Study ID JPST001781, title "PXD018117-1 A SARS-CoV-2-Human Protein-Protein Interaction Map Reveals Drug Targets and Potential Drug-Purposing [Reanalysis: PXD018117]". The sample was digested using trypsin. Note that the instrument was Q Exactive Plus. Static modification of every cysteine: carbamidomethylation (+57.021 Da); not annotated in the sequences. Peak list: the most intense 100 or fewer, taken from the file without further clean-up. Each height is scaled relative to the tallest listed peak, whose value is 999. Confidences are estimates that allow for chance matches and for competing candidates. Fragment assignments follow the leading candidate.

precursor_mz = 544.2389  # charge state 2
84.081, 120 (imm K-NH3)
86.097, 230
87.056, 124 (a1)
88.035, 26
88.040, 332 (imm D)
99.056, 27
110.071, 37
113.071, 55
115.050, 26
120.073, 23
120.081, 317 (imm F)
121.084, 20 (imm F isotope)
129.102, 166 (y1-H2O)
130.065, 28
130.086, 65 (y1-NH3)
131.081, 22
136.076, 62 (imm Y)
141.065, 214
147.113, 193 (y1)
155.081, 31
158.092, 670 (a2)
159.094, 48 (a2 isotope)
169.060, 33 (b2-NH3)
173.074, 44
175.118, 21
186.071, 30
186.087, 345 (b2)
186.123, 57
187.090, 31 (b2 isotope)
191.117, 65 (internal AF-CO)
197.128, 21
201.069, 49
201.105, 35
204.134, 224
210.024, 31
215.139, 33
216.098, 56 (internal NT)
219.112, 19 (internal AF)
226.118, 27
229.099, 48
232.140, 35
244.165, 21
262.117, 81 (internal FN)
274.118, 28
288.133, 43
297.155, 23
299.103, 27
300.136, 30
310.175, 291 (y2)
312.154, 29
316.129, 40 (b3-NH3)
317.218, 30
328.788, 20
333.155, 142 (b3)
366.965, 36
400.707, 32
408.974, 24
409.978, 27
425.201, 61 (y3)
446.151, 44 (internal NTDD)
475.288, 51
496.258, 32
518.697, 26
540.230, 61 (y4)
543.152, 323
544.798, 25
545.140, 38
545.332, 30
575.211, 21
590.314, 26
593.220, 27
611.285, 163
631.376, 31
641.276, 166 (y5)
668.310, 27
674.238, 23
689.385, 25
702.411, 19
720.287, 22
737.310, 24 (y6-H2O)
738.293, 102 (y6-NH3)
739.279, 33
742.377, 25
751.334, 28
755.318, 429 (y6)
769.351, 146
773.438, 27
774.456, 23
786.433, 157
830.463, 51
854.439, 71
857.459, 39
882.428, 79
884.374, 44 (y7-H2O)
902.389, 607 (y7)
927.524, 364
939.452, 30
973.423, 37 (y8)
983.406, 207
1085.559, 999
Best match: NAFNTDDYK - very strong, 99%
Calculated monoisotopic mass: 1086.4618 Da; Error: +1.3 ppm; Backbone bonds with an ion: 8 of 8; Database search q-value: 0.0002; Order taken from the database: none